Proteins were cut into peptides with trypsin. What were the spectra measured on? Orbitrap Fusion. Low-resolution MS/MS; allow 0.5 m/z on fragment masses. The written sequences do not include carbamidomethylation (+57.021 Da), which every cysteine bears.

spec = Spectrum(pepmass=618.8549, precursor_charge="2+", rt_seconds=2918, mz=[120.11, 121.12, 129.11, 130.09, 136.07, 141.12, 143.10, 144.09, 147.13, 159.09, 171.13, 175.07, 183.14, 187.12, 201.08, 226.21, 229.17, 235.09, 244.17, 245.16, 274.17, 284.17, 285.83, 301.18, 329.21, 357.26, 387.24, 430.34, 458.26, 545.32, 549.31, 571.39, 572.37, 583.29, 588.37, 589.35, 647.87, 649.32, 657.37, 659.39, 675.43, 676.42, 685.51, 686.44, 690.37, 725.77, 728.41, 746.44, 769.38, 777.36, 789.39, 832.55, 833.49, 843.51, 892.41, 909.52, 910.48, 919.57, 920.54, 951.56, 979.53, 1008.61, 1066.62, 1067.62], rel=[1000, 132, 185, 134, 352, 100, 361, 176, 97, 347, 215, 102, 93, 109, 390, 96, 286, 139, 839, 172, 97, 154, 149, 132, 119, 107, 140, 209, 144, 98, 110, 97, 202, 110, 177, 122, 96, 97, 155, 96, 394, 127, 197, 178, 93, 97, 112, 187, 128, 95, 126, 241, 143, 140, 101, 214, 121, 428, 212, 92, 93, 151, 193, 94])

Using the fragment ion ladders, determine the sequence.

Neutral precursor mass: 1235.695 Da, from m/z 618.8549 at charge 2+.

Beginning at water plus a proton (19.018), read the y ions from the C-terminus:
y1 147.13: +128.11 = K/Q
y2 244.17: +97.04 = P
y3 357.26: +113.09 = L/I
y4 458.26: +101.00 = T
y5 572.37: +114.11 = N
y6 685.51: +113.14 = L/I
y7 832.55: +147.04 = F
y8 919.57: +87.02 = S
y9 1066.62: +147.05 = F
How far from the last y ion to MH+? 170.08 = a mass that would fit A + V, or G + L/I

Partial sequence: [170.08]FSFLNTLP(K/Q). Each L may be isoleucine.

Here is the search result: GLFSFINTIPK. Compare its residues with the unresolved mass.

- GL: calculated 170.106, observed 170.08
Calculated mass 1235.691 Da; observed 1235.695 Da.

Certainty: firm
Ions assigned:
ion	m/z
imm F	120.11
y2	244.17
y8	919.57
a2	143.10
y7	832.55
b2	171.13
y8 13C	920.54
y5	572.37
y6	685.51
y9	1066.62
y1-H2O	129.11
y4	458.26
y7 13C	833.49
b4-H2O	387.24
y3	357.26
y1	147.13
y2-H2O	226.21
y9 13C	1067.62